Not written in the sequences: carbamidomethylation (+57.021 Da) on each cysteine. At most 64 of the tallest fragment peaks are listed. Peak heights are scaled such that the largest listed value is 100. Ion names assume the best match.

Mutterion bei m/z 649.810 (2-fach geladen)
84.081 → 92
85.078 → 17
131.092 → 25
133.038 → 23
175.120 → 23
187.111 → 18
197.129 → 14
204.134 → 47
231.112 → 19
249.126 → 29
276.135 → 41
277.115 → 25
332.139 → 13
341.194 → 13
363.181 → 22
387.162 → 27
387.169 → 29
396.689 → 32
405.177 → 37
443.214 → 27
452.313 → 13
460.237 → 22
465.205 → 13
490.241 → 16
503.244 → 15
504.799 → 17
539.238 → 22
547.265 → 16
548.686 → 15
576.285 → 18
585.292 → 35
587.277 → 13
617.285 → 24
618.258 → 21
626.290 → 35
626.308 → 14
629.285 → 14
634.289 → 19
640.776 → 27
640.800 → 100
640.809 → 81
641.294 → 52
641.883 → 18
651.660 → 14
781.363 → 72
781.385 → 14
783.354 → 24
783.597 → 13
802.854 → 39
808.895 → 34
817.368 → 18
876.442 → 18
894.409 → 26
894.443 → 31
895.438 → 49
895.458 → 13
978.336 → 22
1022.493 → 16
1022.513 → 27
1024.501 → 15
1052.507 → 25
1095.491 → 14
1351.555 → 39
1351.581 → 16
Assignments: no assignments
Rank 1: unidentified
Observed mass: 1297.605 Da

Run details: This one is from Homo sapiens. Sample conditions: run type: pooled QC; method: iterative MS/MS, 8 µl injection, HSA/immunoglobulin depleted. Peptides were generated by digestion with trypsin. Peptides were fragmented with CID.